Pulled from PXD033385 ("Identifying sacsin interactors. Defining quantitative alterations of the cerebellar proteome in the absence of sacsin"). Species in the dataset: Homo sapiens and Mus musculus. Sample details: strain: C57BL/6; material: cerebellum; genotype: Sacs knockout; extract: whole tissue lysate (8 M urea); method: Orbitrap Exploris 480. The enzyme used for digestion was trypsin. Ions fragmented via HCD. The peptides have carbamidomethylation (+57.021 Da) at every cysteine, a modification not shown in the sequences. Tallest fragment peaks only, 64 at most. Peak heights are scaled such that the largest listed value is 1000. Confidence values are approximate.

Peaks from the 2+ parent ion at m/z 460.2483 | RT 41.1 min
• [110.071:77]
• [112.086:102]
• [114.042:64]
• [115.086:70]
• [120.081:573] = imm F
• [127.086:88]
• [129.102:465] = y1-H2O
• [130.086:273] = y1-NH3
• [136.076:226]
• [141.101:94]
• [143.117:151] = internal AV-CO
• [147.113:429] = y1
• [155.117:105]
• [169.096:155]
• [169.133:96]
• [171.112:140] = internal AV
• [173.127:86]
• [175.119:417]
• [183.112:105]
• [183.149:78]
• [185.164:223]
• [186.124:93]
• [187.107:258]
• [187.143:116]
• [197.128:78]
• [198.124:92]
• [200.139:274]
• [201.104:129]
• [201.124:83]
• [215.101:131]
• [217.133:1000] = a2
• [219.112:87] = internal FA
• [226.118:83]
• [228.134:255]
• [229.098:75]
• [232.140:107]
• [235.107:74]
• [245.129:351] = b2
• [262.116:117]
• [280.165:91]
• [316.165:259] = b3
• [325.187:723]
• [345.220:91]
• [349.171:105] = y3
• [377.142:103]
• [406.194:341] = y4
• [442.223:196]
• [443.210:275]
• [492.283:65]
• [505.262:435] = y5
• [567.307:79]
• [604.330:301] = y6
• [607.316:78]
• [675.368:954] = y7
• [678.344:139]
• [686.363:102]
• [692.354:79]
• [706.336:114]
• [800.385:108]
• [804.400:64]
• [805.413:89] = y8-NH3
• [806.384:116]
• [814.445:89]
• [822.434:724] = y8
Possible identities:
1. PFAVVGSDK (0.99)
Mods: none
Molecular formula: C42H66N10O13
Theoretical neutral mass: 918.4811 Da
Error: +1.0 ppm
Bond coverage: 7 of 8
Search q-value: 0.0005
Precursor neutral mass: 918.482 Da
Termini: one end was not made by the enzyme
Residues the ladder does not order: S7-D8